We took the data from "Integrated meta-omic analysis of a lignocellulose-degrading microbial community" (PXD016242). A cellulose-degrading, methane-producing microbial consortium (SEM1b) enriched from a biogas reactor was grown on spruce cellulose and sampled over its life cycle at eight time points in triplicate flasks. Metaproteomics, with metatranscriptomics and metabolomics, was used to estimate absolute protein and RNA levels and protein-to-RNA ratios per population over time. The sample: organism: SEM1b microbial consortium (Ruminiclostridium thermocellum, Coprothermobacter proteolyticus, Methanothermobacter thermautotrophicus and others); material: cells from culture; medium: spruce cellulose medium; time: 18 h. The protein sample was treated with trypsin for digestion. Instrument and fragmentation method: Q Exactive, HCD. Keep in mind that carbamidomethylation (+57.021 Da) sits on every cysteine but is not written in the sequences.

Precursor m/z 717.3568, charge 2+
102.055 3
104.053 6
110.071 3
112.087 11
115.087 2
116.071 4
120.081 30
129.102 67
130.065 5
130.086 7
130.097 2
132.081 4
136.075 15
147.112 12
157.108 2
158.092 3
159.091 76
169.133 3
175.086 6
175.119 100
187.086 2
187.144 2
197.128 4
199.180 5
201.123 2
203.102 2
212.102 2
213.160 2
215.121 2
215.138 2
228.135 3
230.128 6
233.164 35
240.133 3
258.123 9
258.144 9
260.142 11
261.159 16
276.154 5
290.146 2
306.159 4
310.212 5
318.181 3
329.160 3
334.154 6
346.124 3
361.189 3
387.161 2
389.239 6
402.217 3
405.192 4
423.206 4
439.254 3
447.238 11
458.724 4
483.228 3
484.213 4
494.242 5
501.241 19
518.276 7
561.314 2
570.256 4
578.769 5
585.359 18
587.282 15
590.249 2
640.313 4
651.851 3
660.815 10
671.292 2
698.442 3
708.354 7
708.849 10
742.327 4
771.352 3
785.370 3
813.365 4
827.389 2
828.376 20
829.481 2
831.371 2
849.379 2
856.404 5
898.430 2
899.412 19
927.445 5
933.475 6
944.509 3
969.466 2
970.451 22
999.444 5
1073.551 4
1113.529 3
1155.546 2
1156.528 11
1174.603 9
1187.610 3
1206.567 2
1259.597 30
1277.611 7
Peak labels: {"175.119": "y1", "290.146": "y2", "501.241": "y4", "423.206": "y7^2", "458.724": "y8^2", "494.242": "y9^2", "587.282": "y10^2", "660.815": "y11^2", "261.159": "b2", "447.238": "b3", "518.276": "b4", "933.475": "b8", "1259.597": "b11", "157.108": "y1-18", "158.092": "y1-17", "387.161": "y3-17", "483.228": "y4-18", "484.213": "y4-17", "640.313": "y5-17", "771.352": "y6-17", "827.389": "y7-18", "828.376": "y7-17", "898.430": "y8-18", "899.412": "y8-17", "969.466": "y9-18", "970.451": "y9-17", "1155.546": "y10-18", "1156.528": "y10-17", "578.769": "y10-17^2", "233.164": "a2", "708.354": "prec-18^2", "708.849": "prec-17^2", "212.102": "internal PN", "230.128": "internal WA-28", "258.123": "internal WA", "306.159": "internal FW-28", "329.160": "internal WAA", "334.154": "internal FW", "405.192": "internal FWA", "104.053": "immonium M", "112.087": "immonium R-17", "120.081": "immonium F", "159.091": "immonium W"}
Peptide: LFWAAGMRPNDR (confidence 0.99)
Modified residues: none | Elemental formula: C64H96N20O16S | Calculated mass: 1432.7034 Da | Matched intensity: 64% | Bond coverage: 8 of 11 | Observed mass: 1432.699 Da